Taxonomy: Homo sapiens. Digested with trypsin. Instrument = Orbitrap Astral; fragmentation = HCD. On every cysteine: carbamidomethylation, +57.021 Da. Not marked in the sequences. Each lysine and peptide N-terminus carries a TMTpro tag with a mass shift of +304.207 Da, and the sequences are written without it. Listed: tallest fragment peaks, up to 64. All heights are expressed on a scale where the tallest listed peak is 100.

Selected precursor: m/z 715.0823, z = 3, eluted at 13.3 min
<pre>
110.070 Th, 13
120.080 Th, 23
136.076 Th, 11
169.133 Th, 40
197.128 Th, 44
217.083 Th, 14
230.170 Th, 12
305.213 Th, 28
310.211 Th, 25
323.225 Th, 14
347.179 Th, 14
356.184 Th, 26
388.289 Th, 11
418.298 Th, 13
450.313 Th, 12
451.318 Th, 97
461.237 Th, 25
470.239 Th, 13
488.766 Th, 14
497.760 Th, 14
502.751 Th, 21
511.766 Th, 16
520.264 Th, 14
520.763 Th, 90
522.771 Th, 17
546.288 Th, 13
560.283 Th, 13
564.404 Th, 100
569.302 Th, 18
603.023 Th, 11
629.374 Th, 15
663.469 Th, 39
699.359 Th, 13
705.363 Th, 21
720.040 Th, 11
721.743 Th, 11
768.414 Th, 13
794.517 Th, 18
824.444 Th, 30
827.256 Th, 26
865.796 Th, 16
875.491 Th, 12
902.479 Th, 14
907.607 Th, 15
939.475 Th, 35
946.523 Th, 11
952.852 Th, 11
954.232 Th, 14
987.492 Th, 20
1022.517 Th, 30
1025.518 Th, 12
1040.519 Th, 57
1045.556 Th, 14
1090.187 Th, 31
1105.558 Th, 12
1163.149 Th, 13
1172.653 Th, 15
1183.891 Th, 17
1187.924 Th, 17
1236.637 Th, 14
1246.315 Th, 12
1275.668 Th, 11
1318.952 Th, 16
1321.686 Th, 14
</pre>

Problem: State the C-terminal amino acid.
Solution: The residue is lysine (K).

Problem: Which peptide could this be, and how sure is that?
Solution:
1. TM(ox)TGLDTPVLMVIK 0.99

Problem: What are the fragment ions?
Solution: 564.404 (y2+), 451.318 (y1+), 1040.519 (b7+), 663.469 (y3+), 939.475 (b6+), 824.444 (b5+), 1022.517 (b7-H2O+), 305.213 (cleaved tag), 310.211 (int PVL), 794.517 (y4+), 907.607 (y5+), 1236.637 (b9+)

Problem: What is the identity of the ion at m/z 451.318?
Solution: The peak at m/z 451.318 is the ion y1+, which here means the last residue (K), charge 1+.